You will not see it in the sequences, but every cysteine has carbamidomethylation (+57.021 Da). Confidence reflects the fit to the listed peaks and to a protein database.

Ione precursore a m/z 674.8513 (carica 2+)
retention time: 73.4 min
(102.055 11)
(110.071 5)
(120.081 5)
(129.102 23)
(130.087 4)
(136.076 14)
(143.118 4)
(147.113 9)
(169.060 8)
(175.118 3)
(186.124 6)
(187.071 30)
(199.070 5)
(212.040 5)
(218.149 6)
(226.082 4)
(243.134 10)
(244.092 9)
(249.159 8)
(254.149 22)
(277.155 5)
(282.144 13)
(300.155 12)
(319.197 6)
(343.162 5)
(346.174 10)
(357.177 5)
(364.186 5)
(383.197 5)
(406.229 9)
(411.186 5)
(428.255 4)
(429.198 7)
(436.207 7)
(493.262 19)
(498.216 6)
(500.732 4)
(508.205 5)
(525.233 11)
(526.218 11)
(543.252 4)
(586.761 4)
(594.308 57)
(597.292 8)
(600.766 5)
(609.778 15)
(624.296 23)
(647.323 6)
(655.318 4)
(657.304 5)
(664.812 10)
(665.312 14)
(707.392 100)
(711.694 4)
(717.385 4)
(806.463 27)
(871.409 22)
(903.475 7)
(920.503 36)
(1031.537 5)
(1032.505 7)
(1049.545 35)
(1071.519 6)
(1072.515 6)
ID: EGIENVITSSTAK
Estimated confidence: 99%
Theoretical neutral mass: 1347.6882 Da
Share of listed intensity explained: 67%
Bond coverage: 11 of 12
Observed mass: 1347.688 Da
Order not fixed by the main ion series: E1-G2
Peak labels: y1 (147.113), y2 (218.149), y3 (319.197), y4 (406.229), y5 (493.262), y6 (594.308), y7 (707.392), y8 (806.463), y9 (920.503), y10 (1049.545), b2 (187.071), b3 (300.155), b4 (429.198), y1-H2O (129.102), y1-NH3 (130.087), y9-NH3 (903.475), y10-H2O (1031.537), b2-H2O (169.060), b3-H2O (282.144), b4-H2O (411.186), b5-H2O (525.233), b5-NH3 (526.218), b6-H2O (624.296), a1 (102.055), int. EN-H2O (226.082), int. IE (243.134), int. EN (244.092), int. ENV (343.162), int. IEN (357.177)

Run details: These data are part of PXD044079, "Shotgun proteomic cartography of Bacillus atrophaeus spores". Sample from Bacillus atrophaeus ATCC 9372. Experimental condition: strain: ATCC 9372; material: spores; extract: SDS-PAGE single band, trypsin digest. Enzyme: trypsin. The instrument was Q Exactive HF.